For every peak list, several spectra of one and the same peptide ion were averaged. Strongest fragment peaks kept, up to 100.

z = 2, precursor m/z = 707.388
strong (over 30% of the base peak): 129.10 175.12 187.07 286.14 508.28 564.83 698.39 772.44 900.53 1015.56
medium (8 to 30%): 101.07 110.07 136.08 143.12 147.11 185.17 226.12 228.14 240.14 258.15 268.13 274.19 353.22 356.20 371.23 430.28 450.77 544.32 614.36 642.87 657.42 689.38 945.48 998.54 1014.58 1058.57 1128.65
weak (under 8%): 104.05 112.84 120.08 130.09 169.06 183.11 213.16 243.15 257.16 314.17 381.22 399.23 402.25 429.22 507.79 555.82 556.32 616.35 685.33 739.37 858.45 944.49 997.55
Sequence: EGVIN[+0.9840]KDINGVVR
Conf.: 99%
Formula: C60H104N18O21
Matched intensity: 69%
Ion assignments: {"169.06": "b2-18", "175.12": "y1", "185.17": "int(VI-28)", "187.07": "b2", "213.16": "int(VI)", "228.14": "int(IN)", "257.16": "y2-17", "258.15": "a3", "268.13": "b3-18", "274.19": "y2", "286.14": "b3", "371.23": "a4", "381.22": "b4-18", "399.23": "b4", "430.28": "y4", "450.77": "y8^2", "508.28": "y9^2", "544.32": "y5", "555.82": "y10-18^2", "556.32": "y10-17^2", "564.83": "y10^2", "614.36": "y11^2", "642.87": "y12^2", "698.39": "p-18^2", "739.37": "b7-18", "772.44": "y7", "900.53": "y8", "997.55": "y9-18", "998.54": "y9-17", "1015.56": "y9", "1128.65": "y10"}

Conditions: Sample organism: Escherichia coli. Dissociation method: HCD.